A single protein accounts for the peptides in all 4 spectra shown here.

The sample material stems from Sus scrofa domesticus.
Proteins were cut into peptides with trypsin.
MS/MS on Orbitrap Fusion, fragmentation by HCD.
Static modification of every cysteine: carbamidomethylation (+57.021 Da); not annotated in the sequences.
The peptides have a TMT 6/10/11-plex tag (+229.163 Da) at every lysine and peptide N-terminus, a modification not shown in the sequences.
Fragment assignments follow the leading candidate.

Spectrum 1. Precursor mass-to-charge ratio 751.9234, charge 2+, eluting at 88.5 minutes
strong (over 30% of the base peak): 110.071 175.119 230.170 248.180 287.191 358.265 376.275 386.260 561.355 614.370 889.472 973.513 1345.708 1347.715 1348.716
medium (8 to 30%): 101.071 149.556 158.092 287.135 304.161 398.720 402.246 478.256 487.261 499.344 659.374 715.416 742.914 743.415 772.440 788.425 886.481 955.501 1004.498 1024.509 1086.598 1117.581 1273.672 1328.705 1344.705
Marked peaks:
y1+ +R 175.119
y2+ +E 304.161
y7+ 788.425
y8+ +T 889.472
y9+ +D 1004.498
y10+ +I 1117.581
b1+ +G 287.191
b2+ +V 386.260
b3+ +I 499.344
b4+ +D 614.370
b5+ +T 715.416
b6+ +G 772.440
b7+ +N 886.481
b8+ +S 973.513
b9+ +L 1086.598
y1-NH3+ 158.092
y2-NH3+ 287.135
b8-H2O+ 955.501
a2+ 358.265
precursor-H2O++ 742.914
precursor-NH3++ 743.415
tag ion 230.170
Sequence: GVIDTGNSLIER
Estimated probability: 0.99

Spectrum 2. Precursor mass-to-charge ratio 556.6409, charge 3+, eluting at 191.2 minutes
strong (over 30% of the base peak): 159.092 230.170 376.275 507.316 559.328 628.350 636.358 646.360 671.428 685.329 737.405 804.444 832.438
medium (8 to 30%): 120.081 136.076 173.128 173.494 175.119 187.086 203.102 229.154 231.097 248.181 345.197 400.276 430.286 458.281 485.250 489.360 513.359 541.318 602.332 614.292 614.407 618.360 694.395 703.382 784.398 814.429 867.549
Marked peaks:
y1+ +K 376.275
y2+ +M 507.316
y3+ +E 636.358
y4+ +T 737.405
b1+ +D 345.197
b2+ +L 458.281
b3+ +T 559.328
b4+ +S 646.360
b5+ +W 832.438
b3-H2O+ 541.318
b4-H2O+ 628.350
b5-H2O+ 814.429
a2+ 430.286
a5+ 804.444
int. TE-CO 203.102
int. TE 231.097
imm(W) 159.092
tag ion 230.170
Sequence: DLTSWVTEMK
Estimated probability: 0.99

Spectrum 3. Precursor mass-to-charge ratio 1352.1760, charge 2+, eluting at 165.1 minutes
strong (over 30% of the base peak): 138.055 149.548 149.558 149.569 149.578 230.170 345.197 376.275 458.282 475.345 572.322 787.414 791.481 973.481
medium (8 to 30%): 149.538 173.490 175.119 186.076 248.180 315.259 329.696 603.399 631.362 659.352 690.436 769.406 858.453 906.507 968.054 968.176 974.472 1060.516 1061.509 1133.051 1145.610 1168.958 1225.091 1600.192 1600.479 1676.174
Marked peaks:
y1+ +K 376.275
y2+ +V 475.345
y3+ +Q 603.399
y4+ +S 690.436
y5+ +T 791.481
y6+ +D 906.507
b1+ +D 345.197
b2+ +L 458.282
b3+ +N 572.322
b4+ +S 659.352
b5+ +Q 787.414
b6+ +A 858.453
b7+ +D 973.481
b8+ +S 1060.516
b5-H2O+ 769.406
a4+ 631.362
tag ion 230.170
Sequence: DLNSQADSLMTSSAFDTSQVK
Estimated probability: 0.99

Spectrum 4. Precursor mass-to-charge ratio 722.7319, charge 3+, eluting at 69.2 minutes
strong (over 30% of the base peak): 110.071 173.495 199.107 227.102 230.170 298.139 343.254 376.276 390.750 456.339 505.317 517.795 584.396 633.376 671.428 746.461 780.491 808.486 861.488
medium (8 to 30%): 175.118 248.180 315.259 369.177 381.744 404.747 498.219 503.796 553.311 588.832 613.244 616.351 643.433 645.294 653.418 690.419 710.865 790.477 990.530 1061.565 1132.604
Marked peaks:
y1+ +K 376.276
y2+ +E 505.317
y3+ +Q 633.376
y4+ +L 746.461
y5+ +D 861.488
y6+ +E 990.530
y7+ +A 1061.565
y8+ +A 1132.604
b1+ +L 343.254
b2+ +I 456.339
b3+ +Q 584.396
b4+ +S 671.428
b5+ +H 808.486
b5++ 404.747
b7++ +PE 517.795
b8++ +A 553.311
b9++ +A 588.832
b11++ +ED 710.865
y3-NH3+ 616.351
b4-H2O+ 653.418
b5-H2O+ 790.477
a1+ 315.259
a4+ 643.433
a5+ 780.491
int. PE-CO 199.107
int. PE 227.102
int. PEA 298.139
int. PEAA 369.177
int. PEAAE 498.219
int. PEAAED 613.244
imm(H) 110.071
tag ion 230.170
Sequence: LIQSHPEAAEDLQEK
Estimated probability: 0.99

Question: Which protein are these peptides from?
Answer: Spectrin alpha chain, non-erythrocytic 1 (SPTAN1, A0A0B8RZ36).